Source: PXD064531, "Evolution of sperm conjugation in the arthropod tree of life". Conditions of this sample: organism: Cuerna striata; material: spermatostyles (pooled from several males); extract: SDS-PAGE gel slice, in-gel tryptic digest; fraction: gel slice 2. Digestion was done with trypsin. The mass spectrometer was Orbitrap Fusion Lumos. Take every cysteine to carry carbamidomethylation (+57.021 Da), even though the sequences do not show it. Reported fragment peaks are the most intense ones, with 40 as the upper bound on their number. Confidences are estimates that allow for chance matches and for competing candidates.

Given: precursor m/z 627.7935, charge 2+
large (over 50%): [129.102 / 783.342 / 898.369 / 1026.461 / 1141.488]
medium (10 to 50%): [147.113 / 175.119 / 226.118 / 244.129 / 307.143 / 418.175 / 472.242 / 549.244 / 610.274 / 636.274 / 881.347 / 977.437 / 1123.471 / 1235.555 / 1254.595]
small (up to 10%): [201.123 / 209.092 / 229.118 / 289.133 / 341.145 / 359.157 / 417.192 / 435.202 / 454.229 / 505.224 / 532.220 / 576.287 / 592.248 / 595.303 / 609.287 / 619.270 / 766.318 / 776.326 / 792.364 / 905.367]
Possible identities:
1) IDKDFSNQCK (99%)
Modified residues: only the fixed ones
Monoisotopic mass: 1253.5710 Da
Mass error: +1.1 ppm
Precursor neutral mass: 1253.572 Da
Order taken from the database: none
Peak annotations:
y1-H2O	129.102
y1	147.113
a2	201.123
b2	229.118
int(DK)	244.129
y2-H2O	289.133
y2	307.143
int(DKD)	359.157
y3-H2O	417.192
y3-NH3	418.175
y3	435.202
b4-H2O	454.229
b4	472.242
y8-NH3^2	505.224
y4-NH3	532.220
y4	549.244
y5	636.274
y6-NH3	766.318
y6	783.342
y7-NH3	881.347
y7	898.369
y8	1026.461
y9-H2O	1123.471
y9	1141.488